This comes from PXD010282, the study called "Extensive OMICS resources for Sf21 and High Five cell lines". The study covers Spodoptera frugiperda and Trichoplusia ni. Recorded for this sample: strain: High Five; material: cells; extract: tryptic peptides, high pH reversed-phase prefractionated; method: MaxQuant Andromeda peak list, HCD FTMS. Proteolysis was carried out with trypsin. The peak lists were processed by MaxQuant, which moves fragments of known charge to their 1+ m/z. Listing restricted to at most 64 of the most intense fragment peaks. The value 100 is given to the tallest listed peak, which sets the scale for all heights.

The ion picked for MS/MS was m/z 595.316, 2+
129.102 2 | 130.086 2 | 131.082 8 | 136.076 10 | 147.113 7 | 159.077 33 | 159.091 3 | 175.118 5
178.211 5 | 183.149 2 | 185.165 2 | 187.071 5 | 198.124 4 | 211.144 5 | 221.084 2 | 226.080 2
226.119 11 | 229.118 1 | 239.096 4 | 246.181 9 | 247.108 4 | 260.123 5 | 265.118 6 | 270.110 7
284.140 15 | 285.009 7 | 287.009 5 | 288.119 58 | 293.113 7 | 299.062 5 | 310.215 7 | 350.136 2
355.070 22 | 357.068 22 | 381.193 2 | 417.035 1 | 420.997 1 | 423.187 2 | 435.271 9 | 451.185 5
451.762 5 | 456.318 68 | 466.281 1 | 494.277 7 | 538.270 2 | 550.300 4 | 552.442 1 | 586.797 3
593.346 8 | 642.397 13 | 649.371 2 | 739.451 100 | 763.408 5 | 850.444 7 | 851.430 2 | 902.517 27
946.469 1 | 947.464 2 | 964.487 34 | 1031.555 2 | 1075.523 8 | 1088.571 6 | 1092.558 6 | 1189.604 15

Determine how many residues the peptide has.
10 amino acid residues.

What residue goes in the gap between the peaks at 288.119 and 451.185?
Observed 163.066, residue mass 163.063, matched to tyrosine (Y).

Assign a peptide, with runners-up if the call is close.
TGEYPWPIVK
Reliability: 0.99

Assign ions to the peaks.
147.113 is y1, 246.181 is y2, 456.318 is y4, 642.397 is y5, 739.451 is y6, 902.517 is y7, 451.762 is y7++, 1031.555 is y8, 1088.571 is y9, 159.077 is b2, 288.119 is b3, 451.185 is b4, 129.102 is y1-H2O, 130.086 is y1-NH3, 270.110 is b3-H2O, 131.082 is a2, 260.123 is a3, 423.187 is a4, 586.797 is p-NH3++, 183.149 is int. PI-CO, 187.071 is int. GE, 211.144 is int. PI, 265.118 is int. EY-CO, 284.140 is int. PW, 293.113 is int. EY, 310.215 is int. PIV, 350.136 is int. GEY, 381.193 is int. PWP, 494.277 is int. PWPI, 593.346 is int. PWPIV, 136.076 is imm Y, 159.091 is imm W

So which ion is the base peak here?
m/z 739.451 corresponds to y6, i.e. the last 6 residues (PWPIVK), charge 1+.

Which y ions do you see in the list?
y1, y2, y4, y5, y6, y7, y8 and y9.